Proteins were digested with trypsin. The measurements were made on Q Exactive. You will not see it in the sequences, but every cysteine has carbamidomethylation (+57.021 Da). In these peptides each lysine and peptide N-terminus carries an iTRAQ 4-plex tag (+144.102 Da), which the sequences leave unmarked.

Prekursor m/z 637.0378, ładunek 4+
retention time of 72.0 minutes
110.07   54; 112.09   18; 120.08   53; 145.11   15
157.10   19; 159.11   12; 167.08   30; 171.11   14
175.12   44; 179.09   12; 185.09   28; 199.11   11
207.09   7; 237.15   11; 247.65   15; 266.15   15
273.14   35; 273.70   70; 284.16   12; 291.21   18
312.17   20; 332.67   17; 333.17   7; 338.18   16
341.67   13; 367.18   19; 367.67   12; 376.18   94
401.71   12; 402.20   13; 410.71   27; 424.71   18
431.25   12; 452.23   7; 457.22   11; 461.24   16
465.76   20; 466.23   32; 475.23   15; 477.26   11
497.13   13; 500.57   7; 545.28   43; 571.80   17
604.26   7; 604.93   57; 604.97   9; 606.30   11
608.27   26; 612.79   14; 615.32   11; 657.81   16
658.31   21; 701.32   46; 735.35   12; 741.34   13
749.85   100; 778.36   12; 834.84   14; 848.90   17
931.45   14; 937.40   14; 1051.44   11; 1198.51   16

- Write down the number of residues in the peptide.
  The peptide has 19 residues.

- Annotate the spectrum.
  175.12 (y1 +R) | 338.18 (y2 +Y) | 247.65 (y3++ +R) | 312.17 (y4++ +E) | 608.27 (y9++) | 657.81 (y10++ +V) | 701.32 (y11++ +S) | 749.85 (y12++ +P) | 848.90 (y14++ +PT) | 545.28 (b3 +ERD) | 273.14 (b3++) | 341.67 (b4++ +H) | 477.26 (y3-NH3) | 606.30 (y4-NH3) | 735.35 (y5-NH3) | 937.40 (y7-NH3) | 1051.44 (y8-NH3) | 1198.51 (y9-NH3) | 741.34 (y12-NH3++) | 332.67 (b4-H2O++) | 376.18 (b5-H3PO4++) | 424.71 (b6-H3PO4++) | 475.23 (b7-H3PO4++) | 157.10 (int. PS-CO) | 167.08 (int. PS-H2O) | 171.11 (int. PT-CO) | 185.09 (int. PS) | 199.11 (int. PT) | 266.15 (int. PSV-H2O) | 284.16 (int. PSV) | 110.07 (Imm-H) | 112.09 (Imm-R-NH3) | 120.08 (Imm-F) | 145.11 (whole tag) | 658.31 (y10++ isotope)

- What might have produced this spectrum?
  ERDHS[+79.9663]PTPSVFNSDEERYR (confidence 98%)

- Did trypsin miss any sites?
  missed=2; after R2 and R17.